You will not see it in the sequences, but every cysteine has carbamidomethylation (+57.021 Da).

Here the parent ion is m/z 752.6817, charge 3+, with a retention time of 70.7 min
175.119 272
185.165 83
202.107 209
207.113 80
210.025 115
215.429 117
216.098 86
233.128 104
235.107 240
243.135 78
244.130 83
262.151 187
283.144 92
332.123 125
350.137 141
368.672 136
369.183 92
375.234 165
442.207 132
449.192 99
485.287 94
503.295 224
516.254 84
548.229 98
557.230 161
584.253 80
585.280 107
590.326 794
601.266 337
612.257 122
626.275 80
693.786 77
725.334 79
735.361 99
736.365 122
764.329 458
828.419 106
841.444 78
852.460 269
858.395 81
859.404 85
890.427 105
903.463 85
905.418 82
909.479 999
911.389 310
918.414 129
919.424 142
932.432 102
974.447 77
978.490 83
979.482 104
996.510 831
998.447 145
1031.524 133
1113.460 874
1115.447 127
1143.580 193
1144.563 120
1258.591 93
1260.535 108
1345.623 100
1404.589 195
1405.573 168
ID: SQRNDYFSDFSGVYSQISR (0.99)
Molecular formula: C98H142N28O34
Precursor error: -0.5 ppm
Share of listed intensity explained: 69%
Backbone bonds with an ion: 14 of 18
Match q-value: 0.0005
Measured neutral mass: 2255.023 Da
Fragment ions: 175.12 is y1+; 216.10 is b2+; 235.11 is b4-NH3++; 244.13 is int SGV; 262.15 is y2+; 332.12 is int FSD-H2O; 350.14 is int FSD; 375.23 is y3+; 485.29 is y4-H2O+; 503.30 is y4+; 548.23 is b9-H2O++; 557.23 is b9++; 590.33 is y5+; 601.27 is b5+; 693.79 is b12-H2O++; 736.37 is y6-NH3+; 764.33 is b6+; 852.46 is y7+; 909.48 is y8+; 911.39 is b7+; 978.49 is y9-H2O+; 979.48 is y9-NH3+; 996.51 is y9+; 998.45 is b8+; 1113.46 is b9+; 1143.58 is y10+; 1258.59 is y11+; 1260.54 is b10+; 1345.62 is y12+; 1404.59 is b12+

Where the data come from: Proteins were proteolysed with trypsin. Instrument = Q Exactive HF-X; fragmentation = HCD.